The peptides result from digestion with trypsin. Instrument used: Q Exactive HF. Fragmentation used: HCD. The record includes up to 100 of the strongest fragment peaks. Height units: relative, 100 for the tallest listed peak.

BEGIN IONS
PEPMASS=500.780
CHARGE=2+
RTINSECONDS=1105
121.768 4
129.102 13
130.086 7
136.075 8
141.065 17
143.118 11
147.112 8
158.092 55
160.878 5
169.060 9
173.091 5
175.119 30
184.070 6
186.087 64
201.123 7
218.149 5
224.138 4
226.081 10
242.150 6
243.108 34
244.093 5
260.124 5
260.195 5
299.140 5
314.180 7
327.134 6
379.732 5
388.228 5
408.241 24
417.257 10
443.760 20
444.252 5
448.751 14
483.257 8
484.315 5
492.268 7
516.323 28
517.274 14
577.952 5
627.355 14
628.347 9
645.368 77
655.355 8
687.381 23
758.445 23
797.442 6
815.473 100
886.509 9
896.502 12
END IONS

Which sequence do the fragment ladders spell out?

The precursor ion at m/z 500.780 carries charge 2+, so its neutral mass is 999.545 Da.

y series, C-terminal end first, starting from the mass of water plus a proton (19.018):
y1 147.112: +128.094 = K
y3 417.257: +270.145 = perhaps N + R (order unknown)
y4 516.323: +99.066 = V
y5 645.368: +129.045 = E
y6 758.445: +113.077 = L/I
y7 815.473: +57.028 = G
y8 886.509: +71.036 = A
Last y ion to whole peptide (MH+): 114.04 = N

b ladder from the N-terminus, baseline proton = 1.007:
b2 186.087: +185.080 = perhaps A + N, or G + Q (order unknown)
b3 243.108: +57.021 = G

Sequence with mass gaps: NAGLEV(270.145 Da)K. Each L may be isoleucine.

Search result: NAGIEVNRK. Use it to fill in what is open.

NR accounts for the 270.145 gap (calc. 270.144).
Peptide mass: 999.546 Da (calculated).

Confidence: almost certain, 99%
Peak labels: {"815.473": "y7", "645.368": "y5", "186.087": "b2", "158.092": "a2", "243.108": "b3", "516.323": "y4", "408.241": "y7++", "758.445": "y6", "443.760": "y8++", "627.355": "y5-H2O", "129.102": "y1-H2O", "417.257": "y3", "226.081": "b3-NH3", "886.509": "y8", "628.347": "y5-NH3", "169.060": "b2-NH3", "147.112": "y1", "130.086": "y1-NH3", "492.268": "p-NH3++", "314.180": "y5-H2O++", "242.150": "internal AGI", "379.732": "y6++"}